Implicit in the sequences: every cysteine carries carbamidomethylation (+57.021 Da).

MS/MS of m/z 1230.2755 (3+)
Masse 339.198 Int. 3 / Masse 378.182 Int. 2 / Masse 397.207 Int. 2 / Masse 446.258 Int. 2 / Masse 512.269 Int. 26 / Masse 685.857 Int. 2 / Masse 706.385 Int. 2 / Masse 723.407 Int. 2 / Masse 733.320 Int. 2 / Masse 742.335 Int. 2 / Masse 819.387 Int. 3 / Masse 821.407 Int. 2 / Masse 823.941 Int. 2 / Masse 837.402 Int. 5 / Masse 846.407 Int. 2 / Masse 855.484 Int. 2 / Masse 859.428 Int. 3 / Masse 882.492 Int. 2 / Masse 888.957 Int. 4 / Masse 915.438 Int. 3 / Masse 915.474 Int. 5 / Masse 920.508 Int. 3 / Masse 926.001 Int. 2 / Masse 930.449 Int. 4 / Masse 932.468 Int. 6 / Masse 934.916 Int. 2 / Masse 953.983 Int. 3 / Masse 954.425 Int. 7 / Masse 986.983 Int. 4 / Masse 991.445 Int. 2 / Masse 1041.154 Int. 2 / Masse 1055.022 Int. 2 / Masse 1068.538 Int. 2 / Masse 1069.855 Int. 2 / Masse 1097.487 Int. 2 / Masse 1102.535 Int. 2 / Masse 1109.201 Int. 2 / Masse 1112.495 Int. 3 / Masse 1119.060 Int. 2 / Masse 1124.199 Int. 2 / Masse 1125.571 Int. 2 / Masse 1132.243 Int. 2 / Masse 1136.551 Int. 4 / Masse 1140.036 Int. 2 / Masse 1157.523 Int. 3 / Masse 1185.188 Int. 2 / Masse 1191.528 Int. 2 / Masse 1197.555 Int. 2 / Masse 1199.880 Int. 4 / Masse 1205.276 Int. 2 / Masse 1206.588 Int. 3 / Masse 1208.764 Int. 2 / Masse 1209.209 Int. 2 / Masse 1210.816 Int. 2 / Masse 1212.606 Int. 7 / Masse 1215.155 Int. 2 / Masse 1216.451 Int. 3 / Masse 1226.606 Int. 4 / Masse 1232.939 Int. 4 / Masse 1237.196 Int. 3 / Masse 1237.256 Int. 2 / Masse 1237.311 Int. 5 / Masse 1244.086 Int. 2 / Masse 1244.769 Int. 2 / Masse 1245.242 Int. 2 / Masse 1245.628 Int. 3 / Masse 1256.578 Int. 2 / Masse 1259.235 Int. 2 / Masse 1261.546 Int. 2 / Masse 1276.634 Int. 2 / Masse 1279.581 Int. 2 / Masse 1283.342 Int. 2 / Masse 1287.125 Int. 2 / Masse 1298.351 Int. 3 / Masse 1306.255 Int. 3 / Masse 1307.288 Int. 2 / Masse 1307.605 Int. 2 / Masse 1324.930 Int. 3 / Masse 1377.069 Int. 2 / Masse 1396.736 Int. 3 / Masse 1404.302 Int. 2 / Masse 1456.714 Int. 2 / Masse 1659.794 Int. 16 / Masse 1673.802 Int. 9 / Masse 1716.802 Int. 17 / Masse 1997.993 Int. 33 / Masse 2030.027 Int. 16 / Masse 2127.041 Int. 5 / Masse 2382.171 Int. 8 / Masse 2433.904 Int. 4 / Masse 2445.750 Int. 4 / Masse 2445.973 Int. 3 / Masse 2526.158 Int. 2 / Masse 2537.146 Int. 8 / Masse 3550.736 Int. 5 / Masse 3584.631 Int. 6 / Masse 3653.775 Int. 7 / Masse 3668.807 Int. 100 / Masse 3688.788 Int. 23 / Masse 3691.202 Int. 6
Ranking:
1. EATPLPPPENSSSPSSLPALGPLWTTNEEGGEAVEK: probable
Modified residues: none | Formula: C161H250N40O59 | Calculated monoisotopic mass: 3687.7792 Da | Mass error: +6.9 ppm | Explained intensity: 34% | Bond coverage: 10 of 35 | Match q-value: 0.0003 | Source protein: GRB10-interacting GYF protein 1 (Gigyf1, Q99MR1) | Species: Mus musculus | Order taken from the database: E1-L5, P8-E9, N10-S13, P14-L17, P18-A19, L23-E32, A33-K36
Peak labels: 339.20 int. PALG; 446.26 y4; 512.27 b5; 706.39 b7; 915.44 y17^2; 932.47 b9; 1226.61 y24-NH3^2; 1307.61 b13; 1659.79 y15; 1673.80 b17-H2O; 1716.80 y16; 1997.99 y19; 2030.03 b21; 2127.04 b22; 2382.17 y23; 3688.79 p

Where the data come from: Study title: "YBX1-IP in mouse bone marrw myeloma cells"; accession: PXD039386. The analysed material came from Mus musculus. Experimental condition: material: bone marrow myeloma cells; treatment: immunoprecipitation with anti-YBX1 antibody; extract: YBX1 immunoprecipitate, in-gel trypsin digest. Proteins were subjected to digestion with trypsin. The mass spectrometer used was Q Exactive HF, with CID as the fragmentation method.